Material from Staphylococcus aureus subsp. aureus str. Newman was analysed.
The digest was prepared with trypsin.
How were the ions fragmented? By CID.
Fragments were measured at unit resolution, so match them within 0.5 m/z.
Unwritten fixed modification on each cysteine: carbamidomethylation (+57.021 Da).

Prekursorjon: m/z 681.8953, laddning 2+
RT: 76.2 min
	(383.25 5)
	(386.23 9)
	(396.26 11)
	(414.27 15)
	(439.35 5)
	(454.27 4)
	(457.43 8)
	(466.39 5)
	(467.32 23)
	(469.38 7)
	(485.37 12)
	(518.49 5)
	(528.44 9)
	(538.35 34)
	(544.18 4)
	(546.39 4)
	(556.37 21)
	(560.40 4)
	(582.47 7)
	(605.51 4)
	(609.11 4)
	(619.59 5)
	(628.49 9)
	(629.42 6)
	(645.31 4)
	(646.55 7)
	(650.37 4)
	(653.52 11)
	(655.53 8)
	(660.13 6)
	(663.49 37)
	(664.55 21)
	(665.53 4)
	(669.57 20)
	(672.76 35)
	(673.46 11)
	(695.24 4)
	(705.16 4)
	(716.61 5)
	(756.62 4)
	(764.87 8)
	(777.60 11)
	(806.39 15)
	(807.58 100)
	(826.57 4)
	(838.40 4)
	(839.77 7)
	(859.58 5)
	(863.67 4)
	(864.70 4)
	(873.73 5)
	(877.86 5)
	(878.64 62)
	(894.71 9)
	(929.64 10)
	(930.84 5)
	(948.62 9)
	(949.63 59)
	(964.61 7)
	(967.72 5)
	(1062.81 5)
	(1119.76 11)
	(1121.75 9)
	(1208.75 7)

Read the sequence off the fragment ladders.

Neutral mass 1361.776 Da (precursor m/z 681.8953, 2+).

y series from the C-terminal end, starting value H2O + H+ (19.018):
y? 469.38: +450.36 = residues not identified by this step
y? 582.47: +113.09 = L/I
y? 807.58: +225.11 = perhaps K/Q + P (order unknown)
y? 878.64: +71.06 = A
y? 949.63: +70.99 = A
y? 1062.81: +113.18 = L/I
y? 1119.76: +56.95 = G
Last y ion to whole peptide (MH+): 243.02 = perhaps D + K/Q, or E + N, or G + W, or R + S (order unknown)

Here is the b series, read from the N-terminus and starting from a proton (1.007):
b? 414.27: +413.26 = residues not identified by this step
b? 485.37: +71.10 = A
b? 556.37: +71.00 = A
b? 653.52: +97.15 = P
b? 894.71: +241.19 = perhaps K/Q + L/I (order unknown)
b? 1121.75: +227.04 = perhaps A + R, or K/Q + V, or L/I + N (order unknown)
b? 1208.75: +87.00 = S
How far from the last b ion to MH+ minus water? 136.02 = residues not identified by this step

The complement of y 582.47 lies 127.80 from b 653.52: K/Q

These singly charged ions give only part of the sequence: {243.02}GLAAP(K/Q)L{227.04}S{136.02}. L = Leu or Ile.

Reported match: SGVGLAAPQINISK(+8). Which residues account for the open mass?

243.02 Da is SGV, whose residues add up to 243.122.
227.04 Da is NI, whose residues add up to 227.127.
136.02 Da is K(+8), whose residues add up to 136.109.
Total: 1361.776 Da calculated, 1361.776 Da from the precursor.

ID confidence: confident
Fragment annotation:
469.38,y4
582.47,y5 +I
807.58,y7 +PQ
878.64,y8 +A
949.63,y9 +A
1062.81,y10 +L
1119.76,y11 +G
560.40,y11^2
414.27,b5
485.37,b6 +A
556.37,b7 +A
653.52,b8 +P
894.71,b10 +QI
1121.75,b12 +NI
1208.75,b13 +S
396.26,b5-H2O
467.32,b6-H2O
538.35,b7-H2O
457.43,a6
528.44,a7
672.76,prec-H2O^2